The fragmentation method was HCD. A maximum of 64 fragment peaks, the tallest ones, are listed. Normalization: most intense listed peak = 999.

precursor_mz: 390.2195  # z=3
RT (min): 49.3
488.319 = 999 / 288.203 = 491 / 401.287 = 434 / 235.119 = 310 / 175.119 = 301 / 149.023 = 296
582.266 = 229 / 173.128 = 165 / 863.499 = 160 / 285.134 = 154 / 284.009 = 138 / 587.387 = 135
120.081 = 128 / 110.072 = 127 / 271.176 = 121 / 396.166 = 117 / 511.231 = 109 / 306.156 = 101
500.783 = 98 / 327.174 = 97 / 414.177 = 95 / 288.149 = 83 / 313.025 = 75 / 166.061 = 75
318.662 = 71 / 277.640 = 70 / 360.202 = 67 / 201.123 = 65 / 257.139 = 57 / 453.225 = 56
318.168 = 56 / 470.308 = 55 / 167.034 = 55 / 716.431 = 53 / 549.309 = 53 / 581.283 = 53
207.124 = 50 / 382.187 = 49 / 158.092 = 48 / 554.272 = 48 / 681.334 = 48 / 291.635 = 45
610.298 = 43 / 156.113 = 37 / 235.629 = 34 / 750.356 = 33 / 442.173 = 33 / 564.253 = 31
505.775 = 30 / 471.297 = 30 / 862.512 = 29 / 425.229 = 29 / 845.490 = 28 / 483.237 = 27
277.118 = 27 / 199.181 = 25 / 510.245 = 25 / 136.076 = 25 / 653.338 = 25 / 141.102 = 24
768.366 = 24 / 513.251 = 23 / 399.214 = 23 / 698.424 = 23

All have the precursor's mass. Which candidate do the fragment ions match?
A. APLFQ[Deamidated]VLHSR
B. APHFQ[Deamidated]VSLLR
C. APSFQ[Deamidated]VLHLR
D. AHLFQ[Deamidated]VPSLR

Pick B, APHFQ[Deamidated]VSLLR. The counts of b and y ions that match are 4 for A, 15 for B, 4 for C and 3 for D.

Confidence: 99%
What each peak is: 110.072 = immonium H; 120.081 = immonium F; 141.102 = a2; 158.092 = y1-NH3; 173.128 = SL-CO internal; 175.119 = y1; 201.123 = SL internal; 207.124 = PH-CO internal; 235.119 = PH internal; 257.139 = HF-CO internal; 271.176 = y2-NH3; 277.118 = FQ[Deamidated] internal; 285.134 = HF internal; 288.149 = b3-H2O; 288.203 = y2; 291.635 = b5++; 306.156 = b3; 382.187 = PHF internal; 401.287 = y3; 414.177 = HFQ[Deamidated] internal; 425.229 = a4; 453.225 = b4; 470.308 = y4-H2O; 471.297 = y4-NH3; 488.319 = y4; 500.783 = y8++; 511.231 = PHFQ[Deamidated] internal; 549.309 = y9++; 554.272 = a5; 564.253 = b5-H2O; 582.266 = b5; 587.387 = y5; 610.298 = PHFQ[Deamidated]V internal; 653.338 = a6; 681.334 = b6; 698.424 = y6-H2O; 716.431 = y6; 750.356 = b7-H2O; 768.366 = b7; 845.490 = y7-H2O; 863.499 = y7